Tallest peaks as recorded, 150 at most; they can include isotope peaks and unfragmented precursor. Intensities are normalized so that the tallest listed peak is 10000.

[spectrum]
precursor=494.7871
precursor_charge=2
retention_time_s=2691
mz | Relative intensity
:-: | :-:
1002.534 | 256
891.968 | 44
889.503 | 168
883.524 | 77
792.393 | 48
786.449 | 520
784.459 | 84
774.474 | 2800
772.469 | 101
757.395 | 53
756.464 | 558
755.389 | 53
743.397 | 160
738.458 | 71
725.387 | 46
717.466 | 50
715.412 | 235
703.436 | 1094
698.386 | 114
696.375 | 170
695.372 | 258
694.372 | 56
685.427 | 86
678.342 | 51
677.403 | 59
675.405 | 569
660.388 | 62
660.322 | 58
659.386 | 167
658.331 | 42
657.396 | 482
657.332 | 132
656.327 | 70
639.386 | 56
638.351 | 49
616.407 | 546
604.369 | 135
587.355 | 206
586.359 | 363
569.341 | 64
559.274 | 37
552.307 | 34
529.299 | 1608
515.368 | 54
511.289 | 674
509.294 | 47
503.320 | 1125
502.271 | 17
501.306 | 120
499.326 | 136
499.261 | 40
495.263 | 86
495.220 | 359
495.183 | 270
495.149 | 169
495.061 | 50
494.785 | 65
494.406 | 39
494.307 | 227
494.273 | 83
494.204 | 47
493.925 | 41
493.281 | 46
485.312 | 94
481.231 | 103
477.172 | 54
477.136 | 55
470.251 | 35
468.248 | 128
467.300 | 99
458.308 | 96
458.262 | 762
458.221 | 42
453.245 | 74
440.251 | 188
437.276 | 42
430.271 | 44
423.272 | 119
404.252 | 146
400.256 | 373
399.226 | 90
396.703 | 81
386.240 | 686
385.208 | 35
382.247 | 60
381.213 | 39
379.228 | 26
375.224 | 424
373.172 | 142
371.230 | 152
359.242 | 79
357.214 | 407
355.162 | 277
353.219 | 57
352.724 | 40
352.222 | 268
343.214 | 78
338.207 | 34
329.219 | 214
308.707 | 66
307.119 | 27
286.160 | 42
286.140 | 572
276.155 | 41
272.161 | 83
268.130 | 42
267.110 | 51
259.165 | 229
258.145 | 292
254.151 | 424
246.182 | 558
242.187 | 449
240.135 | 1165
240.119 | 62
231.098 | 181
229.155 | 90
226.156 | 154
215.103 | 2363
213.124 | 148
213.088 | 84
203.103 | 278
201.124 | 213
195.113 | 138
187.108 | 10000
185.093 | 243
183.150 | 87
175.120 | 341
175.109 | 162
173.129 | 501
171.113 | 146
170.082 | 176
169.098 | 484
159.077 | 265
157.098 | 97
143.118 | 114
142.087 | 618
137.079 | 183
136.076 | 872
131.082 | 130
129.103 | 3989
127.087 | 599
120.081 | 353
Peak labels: a2 = 187.11 | y7 = 774.47 | b2 = 215.10 | y4 = 503.32 | y6 = 703.44 | internal-SIKE = 458.26 | internal-KEK = 386.24 | b3 = 286.14 | y2 = 246.18 | y7-H2O = 756.46 | y5 = 616.41 | internal-SI-CO = 173.13 | internal-IK = 242.19 | internal-ASI-H2O = 254.15 | y3 = 375.22 | y3-H2O = 357.21 | internal-ASIK = 400.26 | a3 = 258.15 | b4-H2O = 355.16 | y6++ = 352.22 | internal-AS = 159.08 | internal-SIK = 329.22 | internal-SI = 201.12 | b7 = 743.40 | internal-IKE = 371.23 | internal-VA = 171.11 | b4 = 373.17 | internal-IKEK = 499.33 | internal-AS-CO = 131.08 | b5-H2O = 468.25 | internal-VA-CO = 143.12 | y4-H2O = 485.31 | y2-NH3 = 229.16 | y6-H2O = 685.43 | internal-ASI = 272.16 | y6-H2O++ = 343.21 | y5++ = 308.71 | parent++ = 494.79 | internal-IKE-H2O = 353.22 | b7-H2O = 725.39 | b3-H2O = 268.13 | y8++ = 437.28 | y6++ 13C = 352.72 | y7-NH3++ = 379.23
Putative peptide: DVASIKEKV
Probability correct: 99%
Mods: none
Formula: C43H77N11O15
Monoisotopic mass: 987.5601 Da
Intensity explained: 56%
Bond coverage: 7 of 8
From protein: KRR1 small subunit processome component homolog (KRR1, Q13601)

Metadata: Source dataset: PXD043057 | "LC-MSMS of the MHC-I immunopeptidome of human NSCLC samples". organism=Homo sapiens. Recorded for this sample: material: lung tumor tissue; clinical group: non-small cell lung carcinoma; extract: MHC class I immunoprecipitation (W6/32), eluted peptides. Sample preparation did not include digestion with a protease. Recorded on orbitrap.